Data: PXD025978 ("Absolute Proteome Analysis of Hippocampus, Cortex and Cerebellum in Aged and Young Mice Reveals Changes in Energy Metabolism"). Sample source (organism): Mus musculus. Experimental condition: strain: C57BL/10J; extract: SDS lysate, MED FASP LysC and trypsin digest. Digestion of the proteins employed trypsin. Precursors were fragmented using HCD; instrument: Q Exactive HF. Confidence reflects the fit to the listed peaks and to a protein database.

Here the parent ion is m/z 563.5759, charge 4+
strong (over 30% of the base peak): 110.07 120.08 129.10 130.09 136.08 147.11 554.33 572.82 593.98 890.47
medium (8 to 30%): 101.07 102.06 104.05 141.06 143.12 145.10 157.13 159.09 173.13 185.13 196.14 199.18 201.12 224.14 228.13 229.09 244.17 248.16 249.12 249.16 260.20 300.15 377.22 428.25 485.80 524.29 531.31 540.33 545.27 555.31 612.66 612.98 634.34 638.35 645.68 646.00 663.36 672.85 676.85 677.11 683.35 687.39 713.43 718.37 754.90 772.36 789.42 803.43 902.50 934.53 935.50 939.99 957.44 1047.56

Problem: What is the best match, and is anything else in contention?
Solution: RFINLVARHPPFSEDVLLK [0.99]

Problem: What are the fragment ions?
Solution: immonium E at 102.06 | immonium H at 110.07 | immonium F at 120.08 | y(1)-H2O+ at 129.10 | y(1)-NH3+ at 130.09 | y(1)+ at 147.11 | internal-IN at 228.13 | y(2)+ at 260.20 | b(8)++ at 485.80 | y(9)++ at 524.29 | b(4)+ at 531.31 | b(9)++ at 554.33 | y(10)++ at 572.82 | b(15)+++ at 593.98 | y(13)++ at 754.90 | b(15)++ at 890.47 | b(16)++ at 939.99 | y(9)+ at 1047.56

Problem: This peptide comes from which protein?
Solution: Sorting nexin-8 (Snx8, Q8CFD4), residues 149 to 167.